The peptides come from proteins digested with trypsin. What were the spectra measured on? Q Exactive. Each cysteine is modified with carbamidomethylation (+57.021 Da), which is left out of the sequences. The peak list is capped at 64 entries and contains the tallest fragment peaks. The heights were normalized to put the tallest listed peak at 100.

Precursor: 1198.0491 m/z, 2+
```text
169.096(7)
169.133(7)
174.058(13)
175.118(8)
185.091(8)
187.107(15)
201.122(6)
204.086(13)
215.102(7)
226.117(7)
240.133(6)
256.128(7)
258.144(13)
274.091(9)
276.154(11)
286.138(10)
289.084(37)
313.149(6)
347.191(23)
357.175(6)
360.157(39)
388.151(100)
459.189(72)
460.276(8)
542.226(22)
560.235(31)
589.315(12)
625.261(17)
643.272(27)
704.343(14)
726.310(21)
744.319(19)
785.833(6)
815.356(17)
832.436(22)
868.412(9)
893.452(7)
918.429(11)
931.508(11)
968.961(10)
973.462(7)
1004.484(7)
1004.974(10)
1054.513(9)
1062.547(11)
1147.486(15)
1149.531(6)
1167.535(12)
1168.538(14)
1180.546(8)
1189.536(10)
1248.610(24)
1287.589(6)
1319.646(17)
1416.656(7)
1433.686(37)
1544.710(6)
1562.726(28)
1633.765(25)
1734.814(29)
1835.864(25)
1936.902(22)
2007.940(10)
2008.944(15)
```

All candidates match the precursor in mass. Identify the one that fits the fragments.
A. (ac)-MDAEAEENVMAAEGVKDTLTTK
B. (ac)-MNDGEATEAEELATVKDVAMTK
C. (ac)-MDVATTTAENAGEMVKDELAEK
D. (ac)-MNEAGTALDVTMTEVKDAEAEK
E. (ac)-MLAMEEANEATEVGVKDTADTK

The answer is C. Matched fragment ions of the b and y series: 2 for A, 2 for B, 26 for C, 4 for D and 1 for E.

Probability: 99%
Peak labels: 276.154 = y2; 347.191 = y3; 460.276 = y4; 589.315 = y5; 704.343 = y6; 832.436 = y7; 931.508 = y8; 1062.547 = y9; 1248.610 = y11; 1319.646 = y12; 1433.686 = y13; 1562.726 = y14; 1633.765 = y15; 1734.814 = y16; 1835.864 = y17; 918.429 = y17^2; 1936.902 = y18; 968.961 = y18^2; 2007.940 = y19; 1004.484 = y19^2; 174.058 = b1; 289.084 = b2; 388.151 = b3; 459.189 = b4; 560.235 = b5; 1147.486 = b11; 258.144 = y2-H2O; 1416.656 = y13-NH3; 1544.710 = y14-H2O; 542.226 = b5-H2O; 643.272 = b6-H2O; 744.319 = b7-H2O; 815.356 = b8-H2O; 360.157 = a3; 1189.536 = p-NH3^2; 187.107 = int DV-CO; 215.102 = int DV; 286.138 = int DVA; 2008.944 = y19 isotope